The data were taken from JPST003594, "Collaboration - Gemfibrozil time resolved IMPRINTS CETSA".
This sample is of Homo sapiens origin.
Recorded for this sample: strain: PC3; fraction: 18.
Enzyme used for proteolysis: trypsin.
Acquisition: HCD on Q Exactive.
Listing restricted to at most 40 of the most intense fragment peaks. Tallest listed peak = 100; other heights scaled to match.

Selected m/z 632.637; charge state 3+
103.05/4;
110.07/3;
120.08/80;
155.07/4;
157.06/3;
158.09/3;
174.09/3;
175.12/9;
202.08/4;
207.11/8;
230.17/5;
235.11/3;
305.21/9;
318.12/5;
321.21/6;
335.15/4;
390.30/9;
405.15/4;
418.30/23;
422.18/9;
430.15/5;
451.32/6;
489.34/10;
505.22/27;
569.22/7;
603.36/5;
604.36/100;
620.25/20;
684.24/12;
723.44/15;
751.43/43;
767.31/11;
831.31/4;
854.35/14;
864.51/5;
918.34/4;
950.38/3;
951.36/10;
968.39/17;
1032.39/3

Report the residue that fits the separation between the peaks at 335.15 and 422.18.
The gap amounts to 87.03; the matching residue is serine (S) at residue mass 87.03.

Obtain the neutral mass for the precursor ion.
Multiplying (m/z − 1.00728) by 3 gives a neutral mass of 1894.889 Da.

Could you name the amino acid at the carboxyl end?
Arginine (R)

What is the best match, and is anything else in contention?
(+304.21)-IADFLNSFDM(+15.99)SC(+57.02)R 99%

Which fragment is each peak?
y1 175.12
y2 335.15
y3 422.18
y4 569.22
y5 684.24
y6 831.31
y7 918.34
y8 1032.39
b1 418.30
b2 489.34
b3 604.36
b4 751.43
b5 864.51
y1-NH3 158.09
y2-NH3 318.12
y3-NH3 405.15
y4-CH4SO 505.22
y5-CH4SO 620.25
y6-CH4SO 767.31
y7-CH4SO 854.35
y8-CH4SO 968.39
a1 390.30
a4 723.44
NS-CO internal 174.09
NS internal 202.08
SF-CO internal 207.11
SF internal 235.11
immonium F 120.08
cleaved tag 305.21

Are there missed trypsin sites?
None were missed.

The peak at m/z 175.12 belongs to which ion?
For m/z 175.12, the assignment is y1: the last residue (R), charge 1+.

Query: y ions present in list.
y1, y2, y3, y4, y5, y6, y7 and y8.